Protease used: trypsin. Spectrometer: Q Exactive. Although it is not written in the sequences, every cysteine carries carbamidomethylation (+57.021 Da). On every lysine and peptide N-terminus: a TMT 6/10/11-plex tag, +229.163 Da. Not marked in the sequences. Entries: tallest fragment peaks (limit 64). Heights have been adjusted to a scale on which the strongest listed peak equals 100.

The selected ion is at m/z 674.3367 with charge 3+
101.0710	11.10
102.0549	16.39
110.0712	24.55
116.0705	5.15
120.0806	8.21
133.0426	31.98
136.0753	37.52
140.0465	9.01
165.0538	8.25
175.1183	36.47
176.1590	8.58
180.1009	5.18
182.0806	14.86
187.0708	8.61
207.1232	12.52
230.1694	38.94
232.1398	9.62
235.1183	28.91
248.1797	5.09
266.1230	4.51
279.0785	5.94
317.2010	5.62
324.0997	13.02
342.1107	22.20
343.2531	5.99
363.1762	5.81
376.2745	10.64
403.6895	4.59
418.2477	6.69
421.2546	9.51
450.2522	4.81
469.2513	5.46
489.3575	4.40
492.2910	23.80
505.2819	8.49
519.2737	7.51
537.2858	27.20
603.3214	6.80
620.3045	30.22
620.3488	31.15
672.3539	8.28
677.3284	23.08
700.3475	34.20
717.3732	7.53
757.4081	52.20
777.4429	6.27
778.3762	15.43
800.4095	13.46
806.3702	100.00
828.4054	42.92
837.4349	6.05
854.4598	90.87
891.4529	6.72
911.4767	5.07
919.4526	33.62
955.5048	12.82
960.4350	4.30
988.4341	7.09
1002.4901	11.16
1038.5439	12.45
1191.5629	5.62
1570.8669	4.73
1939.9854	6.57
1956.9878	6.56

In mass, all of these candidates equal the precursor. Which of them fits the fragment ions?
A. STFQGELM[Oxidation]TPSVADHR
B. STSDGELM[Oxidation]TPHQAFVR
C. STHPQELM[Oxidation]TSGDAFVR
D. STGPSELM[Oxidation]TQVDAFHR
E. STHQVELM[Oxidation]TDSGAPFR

B, namely STSDGELM[Oxidation]TPHQAFVR. Counting the matched b and y ions gives 3 for A, 14 for B, 5 for C, 3 for D and 4 for E.

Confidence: 0.99
Annotation: {"y1": 175.1183, "y3": 421.2546, "y4": 492.2910, "y5": 620.3488, "y6": 757.4081, "y7": 854.4598, "y8": 955.5048, "b1": 317.2010, "b2": 418.2477, "b3": 505.2819, "b4": 620.3045, "b5": 677.3284, "b6": 806.3702, "b7": 919.4526, "y5-NH3": 603.3214, "y7-NH3": 837.4349, "y8-H2O++": 469.2513, "y9-CH4SO": 1038.5439, "b8-CH4SO": 1002.4901, "a6": 778.3762, "a7": 891.4529, "int GE": 187.0708, "int PH-CO": 207.1232, "int PH": 235.1183, "int HQ": 266.1230, "int PHQ": 363.1762, "imm. Q": 101.0710, "imm. E": 102.0549, "imm. H": 110.0712, "imm. F": 120.0806, "cleaved tag": 230.1694}